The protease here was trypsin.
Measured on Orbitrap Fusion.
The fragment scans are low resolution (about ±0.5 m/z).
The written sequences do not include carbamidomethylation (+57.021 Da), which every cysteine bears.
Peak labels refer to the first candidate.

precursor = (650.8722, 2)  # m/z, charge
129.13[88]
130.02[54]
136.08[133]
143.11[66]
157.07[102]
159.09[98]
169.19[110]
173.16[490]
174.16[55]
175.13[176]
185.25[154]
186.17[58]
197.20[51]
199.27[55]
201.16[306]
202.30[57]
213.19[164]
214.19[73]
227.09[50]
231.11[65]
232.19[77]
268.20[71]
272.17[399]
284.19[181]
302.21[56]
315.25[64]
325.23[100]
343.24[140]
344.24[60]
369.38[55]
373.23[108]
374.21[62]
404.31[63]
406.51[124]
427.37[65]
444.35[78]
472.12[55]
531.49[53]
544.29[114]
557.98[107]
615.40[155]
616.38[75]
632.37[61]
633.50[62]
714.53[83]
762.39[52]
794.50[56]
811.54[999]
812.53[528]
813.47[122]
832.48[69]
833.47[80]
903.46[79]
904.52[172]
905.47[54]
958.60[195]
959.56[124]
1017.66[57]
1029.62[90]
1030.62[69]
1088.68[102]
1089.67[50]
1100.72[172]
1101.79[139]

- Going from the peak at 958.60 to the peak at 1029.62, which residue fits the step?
  A residue mass of 71.04, that of alanine (A), matches the observed gap of 71.02.

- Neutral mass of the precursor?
  The expression (m/z − 1.00728) × 2 evaluates to 1299.730 Da.

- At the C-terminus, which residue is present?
  Arginine, written R.

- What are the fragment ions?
  y1 +R (175.13), y5 (544.29), y6 +A (615.40), y7 +V (714.53), y8 +P (811.54), y8^2 (406.51), y9 +F (958.60), y10 +A (1029.62), y11 +A (1100.72), b2 +TV (201.16), b3 +A (272.17), b4 +A (343.24), y1-18 (157.07), y8-17 (794.50), b4-18 (325.23), a2 (173.16), a4 (315.25), y6 isotope (616.38), y8 isotope (812.53), y9 isotope (959.56), y10 isotope (1030.62), y11 isotope (1101.79)

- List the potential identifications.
  TVAAFPVAAAQVR
Probability correct: 99%
Alternatives: nothing close

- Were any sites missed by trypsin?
  None present.